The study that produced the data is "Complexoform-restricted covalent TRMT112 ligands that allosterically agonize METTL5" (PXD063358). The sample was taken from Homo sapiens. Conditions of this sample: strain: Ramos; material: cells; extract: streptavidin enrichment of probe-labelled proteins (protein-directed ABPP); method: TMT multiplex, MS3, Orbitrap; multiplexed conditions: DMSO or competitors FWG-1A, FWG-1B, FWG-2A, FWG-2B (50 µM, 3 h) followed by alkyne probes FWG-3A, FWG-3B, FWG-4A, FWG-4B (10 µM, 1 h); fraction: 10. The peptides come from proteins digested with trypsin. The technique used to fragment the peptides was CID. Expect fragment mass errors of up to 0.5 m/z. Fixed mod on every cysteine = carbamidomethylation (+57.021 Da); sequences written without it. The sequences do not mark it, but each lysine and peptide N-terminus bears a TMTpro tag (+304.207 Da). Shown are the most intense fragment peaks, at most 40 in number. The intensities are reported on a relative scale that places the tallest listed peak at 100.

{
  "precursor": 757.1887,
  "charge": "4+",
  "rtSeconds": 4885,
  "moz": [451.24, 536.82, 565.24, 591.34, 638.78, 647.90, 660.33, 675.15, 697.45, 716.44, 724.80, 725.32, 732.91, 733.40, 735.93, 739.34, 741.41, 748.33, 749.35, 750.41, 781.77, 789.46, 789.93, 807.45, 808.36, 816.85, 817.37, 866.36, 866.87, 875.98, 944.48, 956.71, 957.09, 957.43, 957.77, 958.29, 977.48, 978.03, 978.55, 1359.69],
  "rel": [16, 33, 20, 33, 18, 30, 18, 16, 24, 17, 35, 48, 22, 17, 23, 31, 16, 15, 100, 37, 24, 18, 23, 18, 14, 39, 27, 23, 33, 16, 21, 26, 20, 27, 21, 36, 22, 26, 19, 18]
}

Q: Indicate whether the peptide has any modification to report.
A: Modifications to report: none.

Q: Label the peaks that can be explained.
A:
m/z 749.35: y4+
m/z 725.32: b10++
m/z 816.85: b12++
m/z 750.41: y4+ M+1
m/z 591.34: y5++
m/z 536.82: b6++
m/z 866.87: b13++
m/z 647.90: y6++
m/z 978.03: y13++
m/z 781.77: b11++
m/z 697.45: y7++
m/z 732.91: y8++
m/z 944.48: b5+
m/z 638.78: b8++
m/z 807.45: b4+
m/z 660.33: b3+
m/z 875.98: y11++
m/z 451.24: y1+

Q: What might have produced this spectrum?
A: QVQFHQGFGDLAVLKPSNK (confidence 0.99)

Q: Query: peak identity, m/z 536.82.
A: What appears at m/z 536.82 is b6++, namely the first 6 residues (QVQFHQ), charge 2+.

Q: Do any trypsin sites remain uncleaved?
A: No, none.

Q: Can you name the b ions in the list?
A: b3, b4, b5, b6, b8, b10, b11, b12 and b13.

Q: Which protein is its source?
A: Unconventional myosin-Ie (MYO1E, Q12965), residues 896 to 914.